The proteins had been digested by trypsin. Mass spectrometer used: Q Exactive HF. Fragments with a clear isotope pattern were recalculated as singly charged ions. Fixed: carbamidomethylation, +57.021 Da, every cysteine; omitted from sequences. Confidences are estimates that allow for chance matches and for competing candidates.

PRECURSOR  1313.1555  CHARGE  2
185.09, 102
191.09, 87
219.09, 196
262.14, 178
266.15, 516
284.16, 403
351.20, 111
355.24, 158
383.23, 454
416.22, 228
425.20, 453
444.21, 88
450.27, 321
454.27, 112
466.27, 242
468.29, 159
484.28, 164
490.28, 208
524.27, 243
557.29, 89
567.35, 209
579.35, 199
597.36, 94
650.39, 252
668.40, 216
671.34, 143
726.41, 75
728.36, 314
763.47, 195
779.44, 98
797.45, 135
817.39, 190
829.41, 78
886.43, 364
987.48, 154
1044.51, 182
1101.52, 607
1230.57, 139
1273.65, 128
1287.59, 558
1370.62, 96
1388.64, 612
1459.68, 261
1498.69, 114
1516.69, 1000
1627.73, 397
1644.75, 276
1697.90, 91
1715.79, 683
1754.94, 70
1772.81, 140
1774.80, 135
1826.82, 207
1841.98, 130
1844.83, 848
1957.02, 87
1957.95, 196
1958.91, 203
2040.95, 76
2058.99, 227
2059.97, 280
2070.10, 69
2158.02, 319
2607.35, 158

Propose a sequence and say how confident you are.
ALPSVVTIEAQGATGEGGTGTGFVYDK
Reliability: 0.99

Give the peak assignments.
262.14 → y2
425.20 → y3
524.27 → y4
671.34 → y5
728.36 → y6
829.41 → y7
886.43 → y8
987.48 → y9
1044.51 → y10
1101.52 → y11
1230.57 → y12
1287.59 → y13
1388.64 → y14
1459.68 → y15
1516.69 → y16
1644.75 → y17
1715.79 → y18
1844.83 → y19
2058.99 → y21
2158.02 → y22
468.29 → b5
567.35 → b6
668.40 → b7
1370.62 → y14-H2O
1498.69 → y16-H2O
1627.73 → y17-NH3
1826.82 → y19-H2O
2040.95 → y21-H2O
351.20 → b4-H2O
450.27 → b5-H2O
650.39 → b7-H2O
763.47 → b8-H2O
185.09 → int PS
266.15 → int PSV-H2O
284.16 → int PSV
383.23 → int PSVV
484.28 → int PSVVT
597.36 → int PSVVTI

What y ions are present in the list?
y2, y3, y4, y5, y6, y7, y8, y9, y10, y11, y12, y13, y14, y15, y16, y17, y18, y19, y21 and y22.